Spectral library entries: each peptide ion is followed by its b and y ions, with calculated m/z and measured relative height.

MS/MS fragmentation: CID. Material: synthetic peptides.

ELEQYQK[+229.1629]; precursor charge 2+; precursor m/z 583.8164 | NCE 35
(243.134, 3%) b2, (372.177, 8%) b3, (376.276, 98%) y1,
(398.232, 16%) y4++, (462.753, 17%) y5++, (500.235, 12%) b4,
(504.334, 100%) y2, (519.295, 12%) y6++, (663.298, 26%) b5,
(667.398, 57%) y3, (791.357, 16%) b6, (795.456, 19%) y4,
(924.499, 6%) y5, (1037.583, 1%) y6

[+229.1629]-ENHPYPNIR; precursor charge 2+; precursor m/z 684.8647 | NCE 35
(288.203, 2%) y2, (331.685, 7%) y5++, (359.213, 16%) b1,
(380.211, 1%) y6++, (402.246, 1%) y3, (435.719, 7%) b5++,
(473.256, 29%) b2, (484.245, 2%) b6++, (499.299, 20%) y4,
(505.762, 4%) y8++, (541.267, 13%) b7++, (597.809, 10%) b8++,
(610.315, 59%) b3, (662.362, 16%) y5, (707.367, 5%) b4,
(759.415, 100%) y6, (870.431, 37%) b5, (896.474, 22%) y7,
(1010.517, 21%) y8, (1081.526, 6%) b7, (1194.610, 12%) b8

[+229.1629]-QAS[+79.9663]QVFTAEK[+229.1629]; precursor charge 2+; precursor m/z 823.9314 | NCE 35
(358.229, 22%) b1, (376.276, 100%) y1, (412.739, 1%) y5++,
(429.266, 21%) b2, (505.318, 20%) y2, (526.303, 3%) y7++,
(576.355, 22%) y3, (596.264, 2%) b3, (677.403, 34%) y4,
(724.323, 7%) b4, (923.540, 20%) y6, (970.460, 10%) b6,
(1051.599, 45%) y7, (1071.507, 5%) b7, (1142.544, 2%) b8,
(1218.597, 9%) y8, (1271.587, 19%) b9, (1289.634, 6%) y9

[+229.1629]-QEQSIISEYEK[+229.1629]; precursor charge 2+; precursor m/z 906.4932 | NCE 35
(358.229, 28%) b1, (376.276, 47%) y1, (487.271, 47%) b2,
(505.318, 20%) y2, (615.330, 37%) b3, (668.382, 70%) y3,
(702.362, 54%) b4, (797.424, 43%) y4, (815.446, 77%) b5,
(884.456, 100%) y5, (928.530, 57%) b6, (997.540, 86%) y6,
(1015.562, 20%) b7, (1110.624, 27%) y7, (1144.605, 36%) b8,
(1197.656, 43%) y8, (1307.668, 23%) b9, (1325.715, 38%) y9,
(1436.711, 45%) b10, (1454.758, 46%) y10

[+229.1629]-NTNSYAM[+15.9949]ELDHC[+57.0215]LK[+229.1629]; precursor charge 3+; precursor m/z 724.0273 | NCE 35
(376.276, 40%) y1, (393.728, 50%) y4++, (451.242, 10%) y5++,
(489.360, 60%) y2, (507.784, 10%) y6++, (646.336, 20%) b4,
(649.390, 100%) y3, (761.346, 20%) b11++, (786.449, 40%) y4,
(809.399, 40%) b5, (841.361, 30%) b12++, (880.436, 30%) b6,
(897.903, 10%) b13++, (901.476, 40%) y5, (1384.625, 20%) b10

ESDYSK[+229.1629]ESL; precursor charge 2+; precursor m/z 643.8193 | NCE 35
(217.082, 3%) b2, (219.134, 17%) y2, (332.109, 11%) b3,
(348.177, 14%) y3, (353.221, 2%) y4++, (396.737, 4%) y5++,
(470.235, 15%) b6++, (478.269, 20%) y6++, (495.172, 21%) b4,
(534.756, 47%) b7++, (535.782, 17%) y7++, (578.272, 100%) b8++,
(579.298, 81%) y8++, (582.204, 18%) b5, (705.434, 43%) y4,
(792.466, 74%) y5, (939.462, 38%) b6, (955.530, 19%) y6,
(1068.505, 21%) b7, (1070.557, 7%) y7, (1155.537, 1%) b8

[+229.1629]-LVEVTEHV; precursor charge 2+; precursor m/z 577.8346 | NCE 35
(255.145, 14%) y2, (343.254, 2%) b1, (384.188, 2%) y3,
(442.323, 3%) b2, (485.235, 3%) y4, (519.295, 100%) b7++,
(571.365, 7%) b3, (584.304, 2%) y5, (670.434, 9%) b4,
(713.346, 1%) y6, (771.481, 11%) b5, (812.415, 2%) y7,
(900.524, 57%) b6

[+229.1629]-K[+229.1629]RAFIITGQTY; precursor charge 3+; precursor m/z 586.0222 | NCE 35
(182.081, 4%) y1, (283.129, 9%) y2, (481.321, 2%) b4++,
(537.863, 7%) b5++, (569.257, 3%) y5, (594.405, 7%) b6++,
(644.929, 13%) b7++, (673.440, 14%) b8++, (682.341, 2%) y6,
(737.469, 100%) b9++, (787.993, 52%) b10++

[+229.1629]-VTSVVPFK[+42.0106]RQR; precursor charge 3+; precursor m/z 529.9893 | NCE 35
(175.119, 7%) y1, (230.143, 14%) y3++, (303.178, 7%) y2,
(315.196, 2%) y4++, (329.239, 9%) b1, (430.286, 12%) b2,
(437.256, 25%) y6++, (459.279, 2%) y3, (486.791, 6%) y7++,
(517.318, 24%) b3, (579.841, 4%) y9++, (616.387, 82%) b4,
(629.384, 4%) y4, (630.365, 42%) y10++, (643.395, 12%) b9++,
(707.424, 30%) b10++, (715.455, 100%) b5, (776.453, 2%) y5,
(873.505, 12%) y6

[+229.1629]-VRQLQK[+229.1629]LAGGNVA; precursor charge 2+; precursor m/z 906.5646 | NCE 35
(329.239, 2%) b1, (417.209, 1%) y5, (485.340, 3%) b2,
(488.246, 2%) y6, (543.827, 2%) y9++, (601.330, 1%) y7,
(606.403, 10%) b6++, (613.398, 2%) b3, (662.945, 17%) b7++,
(698.464, 26%) b8++, (726.482, 4%) b4, (726.974, 11%) b9++,
(742.449, 4%) y12++, (755.485, 10%) b10++, (812.507, 100%) b11++,
(854.541, 12%) b5, (862.041, 51%) b12++, (958.588, 4%) y8,
(1086.647, 3%) y9, (1199.731, 2%) y10, (1211.799, 2%) b6,
(1324.883, 3%) b7, (1327.790, 2%) y11, (1395.920, 1%) b8,
(1509.963, 1%) b10

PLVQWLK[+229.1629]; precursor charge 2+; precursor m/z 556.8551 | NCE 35
(211.144, 33%) b2, (310.213, 25%) b3, (376.276, 89%) y1,
(402.252, 4%) y4++, (438.271, 36%) b4, (451.787, 9%) y5++,
(489.360, 100%) y2, (508.329, 8%) y6++, (624.350, 39%) b5,
(675.439, 98%) y3, (737.434, 29%) b6, (803.498, 69%) y4,
(902.566, 28%) y5, (1015.650, 1%) y6

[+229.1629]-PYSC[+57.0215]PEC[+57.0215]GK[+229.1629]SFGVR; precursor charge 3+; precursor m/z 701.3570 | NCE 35
(274.187, 1%) y2, (327.223, 1%) b1, (331.209, 5%) y3,
(461.787, 11%) y6++, (478.277, 7%) y4, (490.286, 19%) b2,
(565.309, 10%) y5, (570.313, 73%) y8++, (577.318, 15%) b3,
(634.835, 5%) y9++, (683.361, 44%) y10++, (737.349, 52%) b4,
(763.376, 18%) y11++, (769.381, 22%) b9++, (806.892, 36%) y12++,
(812.897, 12%) b10++, (834.402, 3%) b5, (886.431, 22%) b11++,
(888.424, 25%) y13++, (914.942, 53%) b12++, (922.567, 3%) y6,
(963.444, 51%) b6, (964.476, 100%) b13++, (979.589, 8%) y7,
(1123.475, 4%) b7, (1139.619, 5%) y8, (1365.715, 8%) y10,
(1525.745, 3%) y11, (1612.777, 1%) y12, (1771.855, 1%) b11,
(1775.841, 1%) y13